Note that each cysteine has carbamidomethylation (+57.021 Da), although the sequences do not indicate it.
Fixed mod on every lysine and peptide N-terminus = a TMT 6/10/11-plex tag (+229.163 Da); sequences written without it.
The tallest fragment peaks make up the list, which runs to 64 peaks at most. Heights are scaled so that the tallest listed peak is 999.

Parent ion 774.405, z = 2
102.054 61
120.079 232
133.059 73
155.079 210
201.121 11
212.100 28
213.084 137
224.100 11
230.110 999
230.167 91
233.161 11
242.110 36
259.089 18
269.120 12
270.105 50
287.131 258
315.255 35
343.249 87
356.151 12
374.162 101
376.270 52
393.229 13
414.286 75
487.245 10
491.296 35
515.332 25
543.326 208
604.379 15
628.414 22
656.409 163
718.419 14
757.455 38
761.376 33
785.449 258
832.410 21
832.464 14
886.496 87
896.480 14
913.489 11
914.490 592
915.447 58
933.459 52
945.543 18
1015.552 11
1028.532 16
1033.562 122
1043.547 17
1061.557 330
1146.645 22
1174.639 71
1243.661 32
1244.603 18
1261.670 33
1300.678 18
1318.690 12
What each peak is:
m/z 133.06: y1
m/z 230.11: y2
m/z 287.13: y3
m/z 374.16: y4
m/z 487.25: y5
m/z 343.25: b1
m/z 414.29: b2
m/z 543.33: b3
m/z 656.41: b4
m/z 785.45: b5
m/z 914.49: b6
m/z 1061.56: b7
m/z 1174.64: b8
m/z 1261.67: b9
m/z 1318.69: b10
m/z 212.10: y2-H2O
m/z 213.08: y2-NH3
m/z 269.12: y3-H2O
m/z 270.11: y3-NH3
m/z 356.15: y4-H2O
m/z 896.48: b6-H2O
m/z 1043.55: b7-H2O
m/z 1243.66: b9-H2O
m/z 1300.68: b10-H2O
m/z 315.26: a1
m/z 515.33: a3
m/z 628.41: a4
m/z 757.46: a5
m/z 886.50: a6
m/z 1033.56: a7
m/z 1146.65: a8
m/z 155.08: internal GP
m/z 201.12: internal IS
m/z 224.10: internal SGP-H2O
m/z 242.11: internal SGP
m/z 259.09: internal EE
m/z 102.05: E immonium
m/z 120.08: F immonium
m/z 230.17: intact tag
Putative peptide: LAELEEFISGPN
Confidence in the match: 90%
Modifications: only the fixed ones
Backbone bonds with an ion: 11 of 11
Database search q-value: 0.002

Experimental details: Sample source (organism): Nematostella vectensis. The sample: material: decellularized mesoglea (extracellular matrix). The peptides result from digestion with trypsin. Mass spectrometer: Q Exactive.